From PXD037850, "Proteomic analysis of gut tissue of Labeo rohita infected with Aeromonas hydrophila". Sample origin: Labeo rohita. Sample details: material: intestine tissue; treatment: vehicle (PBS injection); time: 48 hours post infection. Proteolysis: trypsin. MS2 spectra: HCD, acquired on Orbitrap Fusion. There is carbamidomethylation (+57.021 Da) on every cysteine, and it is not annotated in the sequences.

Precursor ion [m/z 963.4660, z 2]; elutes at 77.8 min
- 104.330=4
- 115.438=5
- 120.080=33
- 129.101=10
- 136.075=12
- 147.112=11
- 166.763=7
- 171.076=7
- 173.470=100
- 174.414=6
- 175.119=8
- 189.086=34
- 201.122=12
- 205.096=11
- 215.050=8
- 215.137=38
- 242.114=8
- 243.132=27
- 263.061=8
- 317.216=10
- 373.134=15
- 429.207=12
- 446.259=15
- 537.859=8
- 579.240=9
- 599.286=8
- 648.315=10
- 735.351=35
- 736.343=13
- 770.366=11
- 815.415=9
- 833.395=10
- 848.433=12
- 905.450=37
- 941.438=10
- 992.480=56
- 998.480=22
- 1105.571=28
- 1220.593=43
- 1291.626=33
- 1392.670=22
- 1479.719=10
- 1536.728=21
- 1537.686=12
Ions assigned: 147.112 = y1 +K; 317.216 = y3 +GL; 446.259 = y4 +E; 648.315 = y6 +SD; 735.351 = y7 +S; 848.433 = y8 +I; 905.450 = y9 +G; 992.480 = y10 +S; 1105.571 = y11 +L; 1220.593 = y12 +D; 1291.626 = y13 +A; 1392.670 = y14 +T; 1479.719 = y15 +S; 1536.728 = y16 +G; 243.132 = b2 +EI; 129.101 = y1-H2O; 833.395 = y17-H2O++; 429.207 = b4-H2O; 215.137 = a2; 171.076 = int. ST-H2O; 189.086 = int. ST; 201.122 = int. LS; 205.096 = int. FG; 120.080 = Imm-F
Peptide call: EIFGSTADLSGISSDEGLK
Estimated confidence: 0.90
Modified residues: none
Molecular formula: C82H132N20O33
Calculated mass: 1924.9266 Da
Precursor error: -4.7 ppm
Matched intensity: 65%
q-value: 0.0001
Observed mass: 1924.917 Da
Order taken from the database: E1-I2, S14-D15, G17-L18